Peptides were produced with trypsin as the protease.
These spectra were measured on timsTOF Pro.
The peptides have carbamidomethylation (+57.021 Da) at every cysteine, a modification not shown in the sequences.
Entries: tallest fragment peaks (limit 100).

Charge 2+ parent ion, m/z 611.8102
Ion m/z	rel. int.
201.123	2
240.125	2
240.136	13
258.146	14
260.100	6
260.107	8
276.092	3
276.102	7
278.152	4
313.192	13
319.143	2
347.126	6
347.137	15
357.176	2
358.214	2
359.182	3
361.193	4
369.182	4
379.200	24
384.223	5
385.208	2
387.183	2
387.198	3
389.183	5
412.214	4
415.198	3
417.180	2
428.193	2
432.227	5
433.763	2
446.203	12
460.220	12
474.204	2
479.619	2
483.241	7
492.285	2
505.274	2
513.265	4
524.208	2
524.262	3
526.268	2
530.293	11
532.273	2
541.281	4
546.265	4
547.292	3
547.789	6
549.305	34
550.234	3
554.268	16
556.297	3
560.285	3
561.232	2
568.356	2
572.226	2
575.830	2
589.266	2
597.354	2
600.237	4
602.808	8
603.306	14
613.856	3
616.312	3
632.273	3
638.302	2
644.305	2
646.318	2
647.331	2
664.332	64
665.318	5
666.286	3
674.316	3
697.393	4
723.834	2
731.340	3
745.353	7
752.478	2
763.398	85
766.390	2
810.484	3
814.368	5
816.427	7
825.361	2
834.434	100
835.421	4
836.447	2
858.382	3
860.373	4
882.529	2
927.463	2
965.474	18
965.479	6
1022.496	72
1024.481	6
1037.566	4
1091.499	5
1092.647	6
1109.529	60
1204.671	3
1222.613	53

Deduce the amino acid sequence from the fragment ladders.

The precursor at m/z 611.8102 with charge 2+ has a neutral mass of 1221.606 Da.

y series from the C-terminal end, starting value H2O + H+ (19.018):
y2 278.152: +259.134 = possibly K + M (order not shown)
y3 379.200: +101.048 = T
y4 492.285: +113.085 = L/I
y5 549.305: +57.020 = G
y6 664.332: +115.027 = D
y7 763.398: +99.066 = V
y8 834.434: +71.036 = A
y9 965.479: +131.045 = M
y10 1022.496: +57.017 = G
y11 1109.529: +87.033 = S
From the final y ion to the whole peptide (MH+): 113.08 = L/I

The b ladder begins at 1.007 (a proton) and is read from the N-terminus:
b2 201.123: +200.116 = possibly L/I + S, or T + V (order not shown)
b3 258.146: +57.023 = G
b4 389.183: +131.037 = M
b5 460.220: +71.037 = A
b7 674.316: +214.096 = possibly D + V (order not shown)
b8 731.340: +57.024 = G

Reading, N- to C-terminus: LSGMAVDGLT[gap 259.134] (unresolved stretches are given as masses). L stands for leucine or isoleucine, which have the same mass.

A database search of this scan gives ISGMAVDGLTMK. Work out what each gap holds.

259.134 Da is MK, whose residues add up to 259.135.
Total: 1221.610 Da calculated, 1221.606 Da from the precursor.

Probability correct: 99%
Labelled peaks: 278.152 -> y2, 379.200 -> y3, 492.285 -> y4, 549.305 -> y5, 664.332 -> y6, 763.398 -> y7, 834.434 -> y8, 965.479 -> y9, 483.241 -> y9^2, 1022.496 -> y10, 1109.529 -> y11, 201.123 -> b2, 258.146 -> b3, 389.183 -> b4, 460.220 -> b5, 674.316 -> b7, 731.340 -> b8, 361.193 -> y3-H2O, 532.273 -> y5-NH3, 646.318 -> y6-H2O, 816.427 -> y8-H2O, 546.265 -> y11-H2O^2, 240.136 -> b3-H2O, 541.281 -> b6-H2O, 927.463 -> b10-H2O, 432.227 -> a5, 602.808 -> prec-H2O^2, 1222.613 -> prec, 260.107 -> int GMA, 276.102 -> int SGM, 347.137 -> int SGMA, 385.208 -> int VDGL, 387.183 -> int DGLT, 417.180 -> int MAVD